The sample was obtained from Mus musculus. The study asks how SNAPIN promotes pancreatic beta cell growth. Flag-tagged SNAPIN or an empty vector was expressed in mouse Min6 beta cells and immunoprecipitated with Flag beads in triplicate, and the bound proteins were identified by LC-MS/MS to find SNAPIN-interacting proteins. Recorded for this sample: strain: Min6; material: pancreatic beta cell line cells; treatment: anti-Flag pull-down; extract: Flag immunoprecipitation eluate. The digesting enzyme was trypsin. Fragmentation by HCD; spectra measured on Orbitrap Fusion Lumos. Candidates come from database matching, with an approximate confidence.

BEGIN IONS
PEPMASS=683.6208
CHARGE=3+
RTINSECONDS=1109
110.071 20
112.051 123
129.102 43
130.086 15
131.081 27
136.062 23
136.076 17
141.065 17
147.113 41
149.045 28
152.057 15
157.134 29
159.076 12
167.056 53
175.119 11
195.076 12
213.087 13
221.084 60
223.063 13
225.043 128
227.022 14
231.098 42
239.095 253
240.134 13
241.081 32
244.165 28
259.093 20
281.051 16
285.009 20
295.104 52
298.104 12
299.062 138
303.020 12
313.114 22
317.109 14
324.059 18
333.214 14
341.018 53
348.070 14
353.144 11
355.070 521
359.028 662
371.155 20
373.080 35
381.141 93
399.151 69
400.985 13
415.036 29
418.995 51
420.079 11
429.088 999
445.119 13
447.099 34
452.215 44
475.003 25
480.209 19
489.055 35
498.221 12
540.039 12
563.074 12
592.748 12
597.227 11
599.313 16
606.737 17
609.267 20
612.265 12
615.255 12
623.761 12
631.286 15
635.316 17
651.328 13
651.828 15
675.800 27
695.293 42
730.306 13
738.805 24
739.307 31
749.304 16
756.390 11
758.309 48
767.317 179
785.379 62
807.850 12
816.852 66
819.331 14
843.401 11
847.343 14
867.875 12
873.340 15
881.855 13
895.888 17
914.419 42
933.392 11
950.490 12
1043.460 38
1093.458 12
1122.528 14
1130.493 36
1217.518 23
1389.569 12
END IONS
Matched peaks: 147.113: y_1 | 333.214: y_3 | 599.313: y_5 | 785.379: y_7 | 914.419: y_8 | 1043.460: y_9 | 1130.493: y_10 | 1217.518: y_11 | 609.267: y_11^2 | 1389.569: y_13 | 695.293: y_13^2 | 738.805: y_14^2 | 767.317: y_15^2 | 816.852: y_16^2 | 895.888: y_18^2 | 259.093: b_2 | 129.102: y_1-18 | 130.086: y_1-17 | 758.309: y_15-18^2 | 807.850: y_16-18^2 | 241.081: b_2-18 | 298.104: b_3-18 | 399.151: b_4-18 | 498.221: b_5-18 | 231.098: a_2 | 110.071: H immonium | 739.307: y_14^2+i
Sequence: EEGTVGSGDSSEEGEEHSVK (almost certain)
Modifications: none
Chemical formula: C80H125N23O40
Calculated monoisotopic mass: 2047.8454 Da
Mass error: -2.4 ppm
Explained intensity: 19%
Bond coverage: 13 of 19
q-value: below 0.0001
Observed mass: 2047.841 Da
Order not shown by the fragments: G3-T4, G8-D9, G14-E15, E16-H17, S18-V19